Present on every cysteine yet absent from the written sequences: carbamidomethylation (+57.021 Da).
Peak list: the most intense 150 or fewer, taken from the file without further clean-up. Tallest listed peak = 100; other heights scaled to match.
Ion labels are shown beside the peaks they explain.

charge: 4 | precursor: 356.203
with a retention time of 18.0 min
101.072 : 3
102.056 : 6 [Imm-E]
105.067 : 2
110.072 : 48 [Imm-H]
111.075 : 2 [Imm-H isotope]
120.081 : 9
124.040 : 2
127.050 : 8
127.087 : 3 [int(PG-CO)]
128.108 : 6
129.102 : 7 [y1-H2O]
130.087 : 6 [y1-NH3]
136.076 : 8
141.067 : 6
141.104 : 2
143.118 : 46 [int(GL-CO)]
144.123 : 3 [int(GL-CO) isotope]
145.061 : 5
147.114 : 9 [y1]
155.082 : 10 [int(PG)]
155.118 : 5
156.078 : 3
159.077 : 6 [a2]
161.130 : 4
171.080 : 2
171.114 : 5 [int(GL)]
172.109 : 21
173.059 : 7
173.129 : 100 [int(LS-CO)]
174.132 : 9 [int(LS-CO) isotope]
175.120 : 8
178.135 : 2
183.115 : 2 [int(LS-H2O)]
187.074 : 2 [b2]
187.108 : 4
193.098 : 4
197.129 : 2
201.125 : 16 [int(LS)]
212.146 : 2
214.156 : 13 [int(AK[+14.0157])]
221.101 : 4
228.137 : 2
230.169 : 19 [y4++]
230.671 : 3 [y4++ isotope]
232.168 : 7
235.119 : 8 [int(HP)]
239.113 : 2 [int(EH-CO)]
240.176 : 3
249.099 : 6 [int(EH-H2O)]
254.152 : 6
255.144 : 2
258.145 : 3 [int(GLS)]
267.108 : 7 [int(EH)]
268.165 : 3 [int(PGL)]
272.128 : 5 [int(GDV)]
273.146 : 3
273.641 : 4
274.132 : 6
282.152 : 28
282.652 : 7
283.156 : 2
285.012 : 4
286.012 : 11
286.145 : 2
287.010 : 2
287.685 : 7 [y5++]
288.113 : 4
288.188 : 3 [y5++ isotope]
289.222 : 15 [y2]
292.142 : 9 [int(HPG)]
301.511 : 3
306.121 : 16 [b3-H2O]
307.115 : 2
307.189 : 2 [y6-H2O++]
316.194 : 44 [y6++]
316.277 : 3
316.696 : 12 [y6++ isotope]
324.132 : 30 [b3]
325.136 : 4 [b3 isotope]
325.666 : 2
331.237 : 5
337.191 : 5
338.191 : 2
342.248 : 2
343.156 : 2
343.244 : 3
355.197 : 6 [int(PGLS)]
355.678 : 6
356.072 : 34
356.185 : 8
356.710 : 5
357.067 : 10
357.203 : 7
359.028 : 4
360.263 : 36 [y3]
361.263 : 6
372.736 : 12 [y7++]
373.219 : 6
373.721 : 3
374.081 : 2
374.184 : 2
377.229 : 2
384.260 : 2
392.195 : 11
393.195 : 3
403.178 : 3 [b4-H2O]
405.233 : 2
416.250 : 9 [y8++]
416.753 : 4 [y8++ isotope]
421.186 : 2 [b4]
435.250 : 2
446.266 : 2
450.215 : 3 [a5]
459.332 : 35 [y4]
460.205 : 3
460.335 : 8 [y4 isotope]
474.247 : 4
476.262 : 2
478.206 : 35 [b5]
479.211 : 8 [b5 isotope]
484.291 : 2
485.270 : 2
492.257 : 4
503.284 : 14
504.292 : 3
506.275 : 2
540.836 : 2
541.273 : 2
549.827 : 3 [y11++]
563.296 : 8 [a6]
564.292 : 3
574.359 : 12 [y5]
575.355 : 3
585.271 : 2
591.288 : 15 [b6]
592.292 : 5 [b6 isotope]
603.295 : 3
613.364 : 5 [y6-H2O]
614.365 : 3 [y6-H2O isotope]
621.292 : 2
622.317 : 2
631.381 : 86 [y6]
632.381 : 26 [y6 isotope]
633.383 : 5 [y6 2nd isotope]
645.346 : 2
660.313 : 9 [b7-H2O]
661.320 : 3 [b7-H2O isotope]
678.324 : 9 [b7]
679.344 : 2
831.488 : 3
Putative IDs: {"GEHPGLSIGDVAK[+14.0157]K": 0.80, "GEHPGLSIGDVAKK[+14.0157]": 0.10}
Observed mass: 1420.783 Da

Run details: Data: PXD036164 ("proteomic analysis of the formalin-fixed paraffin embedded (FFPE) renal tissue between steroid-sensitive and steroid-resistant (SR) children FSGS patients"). The sample was sourced from Homo sapiens. Recorded for this sample: material: kidney biopsy, formalin-fixed paraffin-embedded; clinical group: focal segmental glomerulosclerosis (children). The protease used was trypsin. Fragmentation by HCD; spectra measured on Q Exactive HF.